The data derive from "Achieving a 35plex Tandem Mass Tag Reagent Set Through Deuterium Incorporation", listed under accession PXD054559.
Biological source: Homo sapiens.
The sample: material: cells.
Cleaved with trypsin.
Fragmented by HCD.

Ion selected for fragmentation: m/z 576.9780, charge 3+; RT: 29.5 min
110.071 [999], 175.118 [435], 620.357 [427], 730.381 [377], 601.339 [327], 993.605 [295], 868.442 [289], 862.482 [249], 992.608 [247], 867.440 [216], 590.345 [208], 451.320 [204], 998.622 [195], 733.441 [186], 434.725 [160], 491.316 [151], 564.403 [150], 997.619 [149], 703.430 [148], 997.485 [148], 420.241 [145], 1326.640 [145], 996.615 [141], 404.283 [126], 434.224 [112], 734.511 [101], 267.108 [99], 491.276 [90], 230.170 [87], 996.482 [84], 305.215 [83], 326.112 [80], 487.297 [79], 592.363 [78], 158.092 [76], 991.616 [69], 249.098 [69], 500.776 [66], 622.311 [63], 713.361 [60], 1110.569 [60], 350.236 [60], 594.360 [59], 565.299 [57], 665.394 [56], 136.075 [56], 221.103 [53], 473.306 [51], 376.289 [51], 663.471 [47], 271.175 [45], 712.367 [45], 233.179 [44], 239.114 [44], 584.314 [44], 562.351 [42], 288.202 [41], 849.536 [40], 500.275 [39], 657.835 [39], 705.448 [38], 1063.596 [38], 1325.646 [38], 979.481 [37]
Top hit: (tmtpro)-VSELEHENAQLR
Confidence in the match: confident
Other contenders: nothing close
Modifications: a TMTpro tag on the N-terminus
Formula: C67[13C]7H122N20[15N]2O25
Error: -0.3 ppm
Matched intensity: 55%
Backbone bonds with an ion: 10 of 11
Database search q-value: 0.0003
Source protein: Centrosomal protein of 78 kDa (CEP78, Q5JTW2)
Taxon: Homo sapiens
Observed mass: 1727.912 Da
Order not shown by the fragments: A9-Q10
Ion assignments: 175.118 y1; 288.202 y2; 487.297 y4; 601.339 y5; 730.381 y6; 867.440 y7; 434.224 y7^2; 996.482 y8; 1325.646 y11; 404.283 b1; 491.316 b2; 620.357 b3; 733.441 b4; 862.482 b5; 500.275 b6^2; 158.092 y1-NH3; 271.175 y2-NH3; 584.314 y5-NH3; 712.367 y6-H2O; 713.361 y6-NH3; 473.306 b2-H2O; 1110.569 b7-H2O; 376.289 a1; 592.363 a3; 705.448 a4; 239.114 int. EH-CO; 249.098 int. EH-H2O; 267.108 int. EH; 110.071 imm. H; 305.215 intact tag